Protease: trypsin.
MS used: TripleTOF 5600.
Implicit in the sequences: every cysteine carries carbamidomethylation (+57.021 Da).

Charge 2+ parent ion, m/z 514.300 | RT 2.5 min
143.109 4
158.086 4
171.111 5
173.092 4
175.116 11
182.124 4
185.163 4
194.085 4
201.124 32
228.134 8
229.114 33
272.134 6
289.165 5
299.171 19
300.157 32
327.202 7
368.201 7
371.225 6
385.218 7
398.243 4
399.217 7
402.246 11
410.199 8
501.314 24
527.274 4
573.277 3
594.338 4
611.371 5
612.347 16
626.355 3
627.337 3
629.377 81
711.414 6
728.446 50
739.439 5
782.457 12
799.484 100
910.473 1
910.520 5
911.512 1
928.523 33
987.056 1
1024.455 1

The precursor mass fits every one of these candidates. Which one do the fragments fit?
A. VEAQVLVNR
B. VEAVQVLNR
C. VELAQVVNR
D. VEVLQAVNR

Best fit: B
Matching b and y ions: 10 for A, 14 for B, 6 for C and 6 for D.

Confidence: 99%
Ions assigned:
m/z 175.116: y1+
m/z 289.165: y2+
m/z 402.246: y3+
m/z 501.314: y4+
m/z 629.377: y5+
m/z 728.446: y6+
m/z 799.484: y7+
m/z 928.523: y8+
m/z 229.114: b2+
m/z 300.157: b3+
m/z 399.217: b4+
m/z 527.274: b5+
m/z 626.355: b6+
m/z 739.439: b7+
m/z 272.134: y2-NH3+
m/z 385.218: y3-NH3+
m/z 612.347: y5-NH3+
m/z 711.414: y6-NH3+
m/z 782.457: y7-NH3+
m/z 910.520: y8-H2O+
m/z 911.512: y8-NH3+
m/z 201.124: a2+
m/z 228.134: int(VQ)
m/z 299.171: int(AVQ)
m/z 327.202: int(VQV)
m/z 398.243: int(AVQV)